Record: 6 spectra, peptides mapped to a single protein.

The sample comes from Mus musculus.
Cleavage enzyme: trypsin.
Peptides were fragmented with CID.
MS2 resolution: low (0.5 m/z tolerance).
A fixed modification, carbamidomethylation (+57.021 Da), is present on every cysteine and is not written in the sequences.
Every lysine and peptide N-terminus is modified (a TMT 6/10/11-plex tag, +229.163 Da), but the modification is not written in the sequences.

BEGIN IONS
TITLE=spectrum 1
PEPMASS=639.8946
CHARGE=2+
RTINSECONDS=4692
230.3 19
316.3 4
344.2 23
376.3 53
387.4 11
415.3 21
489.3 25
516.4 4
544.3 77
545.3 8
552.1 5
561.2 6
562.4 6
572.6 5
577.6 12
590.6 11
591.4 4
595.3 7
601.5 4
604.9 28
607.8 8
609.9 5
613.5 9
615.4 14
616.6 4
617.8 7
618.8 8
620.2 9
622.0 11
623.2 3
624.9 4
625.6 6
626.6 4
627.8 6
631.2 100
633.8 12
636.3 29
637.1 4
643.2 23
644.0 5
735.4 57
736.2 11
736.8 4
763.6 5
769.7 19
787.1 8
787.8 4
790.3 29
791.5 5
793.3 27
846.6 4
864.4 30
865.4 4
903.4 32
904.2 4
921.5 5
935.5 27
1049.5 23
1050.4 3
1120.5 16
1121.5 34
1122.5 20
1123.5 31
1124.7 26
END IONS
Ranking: {"NAEVFLK": "99%"}
Fragment annotation:
316.3,a1
344.2,b1
376.3,y1
489.3,y2
516.4,a3
544.3,b3
545.3,b3+i
615.4,a4
631.2,p-18^2
636.3,y3
643.2,b4
735.4,y4
790.3,b5
791.5,b5+i
864.4,y5
865.4,y5+i
903.4,b6
904.2,b6+i
935.5,y6

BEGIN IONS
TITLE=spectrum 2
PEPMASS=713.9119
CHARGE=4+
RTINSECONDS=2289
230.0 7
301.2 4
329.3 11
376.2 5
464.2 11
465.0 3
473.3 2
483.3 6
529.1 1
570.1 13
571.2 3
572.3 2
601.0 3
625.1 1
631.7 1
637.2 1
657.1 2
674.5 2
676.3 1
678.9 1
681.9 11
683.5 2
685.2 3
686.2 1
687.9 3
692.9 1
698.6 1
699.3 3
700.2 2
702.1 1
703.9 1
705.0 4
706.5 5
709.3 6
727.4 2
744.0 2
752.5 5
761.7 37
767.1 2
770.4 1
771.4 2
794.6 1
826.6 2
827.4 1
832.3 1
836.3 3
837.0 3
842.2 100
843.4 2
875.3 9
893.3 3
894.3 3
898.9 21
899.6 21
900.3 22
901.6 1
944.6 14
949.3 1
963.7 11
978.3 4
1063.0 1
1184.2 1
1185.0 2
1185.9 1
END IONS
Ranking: {"VPQASPRPYSSGPVGSEKPPK": "99%"}
Fragment annotation:
301.2,a1
329.3,b1
376.2,y1
464.2,y4^2
483.3,b7^2
570.1,y3
571.2,y3+i
601.0,y7^2
681.9,y15^3
761.7,b18^3
767.1,y18^3
842.2,y20^3
898.9,b16^2
944.6,y14^2
963.7,b17^2

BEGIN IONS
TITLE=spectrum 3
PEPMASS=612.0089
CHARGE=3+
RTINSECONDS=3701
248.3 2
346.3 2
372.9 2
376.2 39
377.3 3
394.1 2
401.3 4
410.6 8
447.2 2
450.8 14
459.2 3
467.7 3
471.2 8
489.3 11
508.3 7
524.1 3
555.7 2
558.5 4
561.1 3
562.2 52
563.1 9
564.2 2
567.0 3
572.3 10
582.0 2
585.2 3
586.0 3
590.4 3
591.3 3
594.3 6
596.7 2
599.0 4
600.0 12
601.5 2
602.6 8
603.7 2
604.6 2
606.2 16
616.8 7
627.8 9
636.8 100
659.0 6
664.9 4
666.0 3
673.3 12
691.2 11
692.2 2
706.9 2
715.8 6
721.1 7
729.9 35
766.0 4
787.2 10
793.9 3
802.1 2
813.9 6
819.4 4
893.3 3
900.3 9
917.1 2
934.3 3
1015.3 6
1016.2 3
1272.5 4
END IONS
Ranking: {"QISTQLDQEWK": "99%"}
Fragment annotation:
346.3,y3^2
376.2,y1
377.3,y1+i
394.1,b5^2
410.6,y4^2
450.8,b6^2
467.7,y5^2
471.2,b2
508.3,b7^2
524.1,y6^2
562.2,y2
563.1,y2+i
572.3,b8^2
606.2,p-18^3
627.8,b9-18^2
636.8,b9^2
659.0,b4
673.3,y3-18 or y9-18^2
691.2,y3
692.2,y3+i
729.9,b10^2
787.2,b5
819.4,y4
900.3,b6
934.3,y5
1015.3,b7
1016.2,b7+i
1272.5,b9

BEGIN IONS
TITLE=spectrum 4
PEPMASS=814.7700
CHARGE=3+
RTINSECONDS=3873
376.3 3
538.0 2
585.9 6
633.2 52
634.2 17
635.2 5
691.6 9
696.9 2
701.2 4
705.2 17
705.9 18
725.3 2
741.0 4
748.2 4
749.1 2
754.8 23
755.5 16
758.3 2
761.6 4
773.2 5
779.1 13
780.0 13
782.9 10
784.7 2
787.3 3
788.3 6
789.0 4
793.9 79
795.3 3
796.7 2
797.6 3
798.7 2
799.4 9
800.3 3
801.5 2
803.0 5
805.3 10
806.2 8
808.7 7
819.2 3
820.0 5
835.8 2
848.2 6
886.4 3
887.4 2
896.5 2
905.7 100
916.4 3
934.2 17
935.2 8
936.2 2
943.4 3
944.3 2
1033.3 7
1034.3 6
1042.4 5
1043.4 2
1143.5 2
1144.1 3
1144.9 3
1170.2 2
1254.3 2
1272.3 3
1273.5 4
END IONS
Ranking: {"LLTSELGVTEHVEGDPCK": "99%"}
Fragment annotation:
633.2,y3
634.2,y3+i
691.6,y10-18^2
705.9,b11^2
748.2,y4
749.1,y4+i
754.8,b12^2
773.2,b5
779.1,y12^2
787.3,y5-18
805.3,y5
819.2,b13^2
886.4,b6
905.7,b15^2
934.2,y6
935.2,y6+i
1033.3,y7
1042.4,b8
1043.4,b8+i
1143.5,b9

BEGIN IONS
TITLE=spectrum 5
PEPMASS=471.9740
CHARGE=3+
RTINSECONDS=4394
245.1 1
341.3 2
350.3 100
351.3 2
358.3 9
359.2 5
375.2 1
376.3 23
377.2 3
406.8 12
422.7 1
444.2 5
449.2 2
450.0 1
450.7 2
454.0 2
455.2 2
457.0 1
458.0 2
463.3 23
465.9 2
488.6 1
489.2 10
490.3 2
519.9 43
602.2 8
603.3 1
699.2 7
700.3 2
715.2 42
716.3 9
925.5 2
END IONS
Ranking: {"ASDVLPILK": "98%"}
Fragment annotation:
350.3,y4^2
358.3,b5^2
376.3,y1
377.2,y1+i
406.8,y5^2 or b6^2
463.3,b7^2
465.9,p-18^3
489.2,y2
490.3,y2+i
519.9,b8^2
602.2,b4 or y3
699.2,y4
700.3,y4+i
715.2,b5
716.3,b5+i

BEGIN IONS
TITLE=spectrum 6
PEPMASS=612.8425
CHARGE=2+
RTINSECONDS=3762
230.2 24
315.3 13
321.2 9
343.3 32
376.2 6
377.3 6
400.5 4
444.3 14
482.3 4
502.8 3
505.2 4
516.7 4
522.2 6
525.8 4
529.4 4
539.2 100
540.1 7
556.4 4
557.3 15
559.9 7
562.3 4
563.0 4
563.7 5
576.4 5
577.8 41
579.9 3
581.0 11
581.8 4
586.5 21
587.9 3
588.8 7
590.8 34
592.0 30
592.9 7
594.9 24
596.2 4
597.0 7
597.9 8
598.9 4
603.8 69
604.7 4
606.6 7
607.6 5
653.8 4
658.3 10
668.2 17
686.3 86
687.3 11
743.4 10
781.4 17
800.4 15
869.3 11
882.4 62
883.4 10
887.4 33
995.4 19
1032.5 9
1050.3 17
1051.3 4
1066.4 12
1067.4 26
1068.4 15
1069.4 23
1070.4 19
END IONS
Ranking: {"LTLEGGSYR": "99%"}
Fragment annotation:
315.3,a1
343.3,b1
444.3,b2
522.2,y5-17
529.4,a3
539.2,y5
540.1,y5+i
557.3,b3
603.8,p-18^2
658.3,a4
668.2,y6
686.3,b4
687.3,b4+i
743.4,b5
781.4,y7
800.4,b6
882.4,y8
883.4,y8+i
887.4,b7
1032.5,b8-18

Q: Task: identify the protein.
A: Kalirin (Kalrn, A2CG49).